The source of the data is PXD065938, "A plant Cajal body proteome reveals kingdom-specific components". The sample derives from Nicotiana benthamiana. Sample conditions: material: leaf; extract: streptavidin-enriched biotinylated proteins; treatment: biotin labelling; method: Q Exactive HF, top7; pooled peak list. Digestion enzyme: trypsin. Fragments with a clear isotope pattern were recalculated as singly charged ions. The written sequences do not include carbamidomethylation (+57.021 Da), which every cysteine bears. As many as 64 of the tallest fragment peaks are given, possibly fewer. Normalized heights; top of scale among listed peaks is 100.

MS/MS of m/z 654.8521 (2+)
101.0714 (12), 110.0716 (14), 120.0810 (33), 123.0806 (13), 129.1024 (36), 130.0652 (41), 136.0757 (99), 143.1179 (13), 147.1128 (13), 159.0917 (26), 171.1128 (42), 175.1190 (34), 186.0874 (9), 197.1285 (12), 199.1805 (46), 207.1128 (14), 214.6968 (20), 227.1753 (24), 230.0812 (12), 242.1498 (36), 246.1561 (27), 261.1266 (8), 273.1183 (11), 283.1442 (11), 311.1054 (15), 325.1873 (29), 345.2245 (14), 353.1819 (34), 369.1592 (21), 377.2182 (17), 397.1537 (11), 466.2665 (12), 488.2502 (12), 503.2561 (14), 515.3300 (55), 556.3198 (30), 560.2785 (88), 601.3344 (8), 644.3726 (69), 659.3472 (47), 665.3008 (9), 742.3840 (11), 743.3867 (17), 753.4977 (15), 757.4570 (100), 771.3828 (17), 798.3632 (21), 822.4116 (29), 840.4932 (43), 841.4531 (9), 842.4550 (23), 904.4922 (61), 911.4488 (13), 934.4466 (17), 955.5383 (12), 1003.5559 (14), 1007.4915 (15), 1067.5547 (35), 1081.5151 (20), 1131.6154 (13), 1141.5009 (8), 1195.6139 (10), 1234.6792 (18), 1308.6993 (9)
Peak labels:
mz,ion
175.1190,y1
246.1561,y2
345.2245,y3
515.3300,y5
644.3726,y6
757.4570,y7
904.4922,y8
1067.5547,y9
1195.6139,y11
171.1128,b2
242.1498,b3
840.4932,y8-CH4SO
1003.5559,y9-CH4SO
1131.6154,y11-CH4SO
488.2502,b5-CH4SO
601.3344,b6-CH4SO
143.1179,a2
1308.6993,p
136.0757,imm Y
Sequence: LGAYM(ox)LEGLVAR (prob. 99%)
Modifications: oxidation on M5; Precursor error: -0.8 ppm; Intensity explained: 43%; Backbone bonds with an ion: 10 of 11; Observed mass: 1307.690 Da; Order taken from the database: G8-L9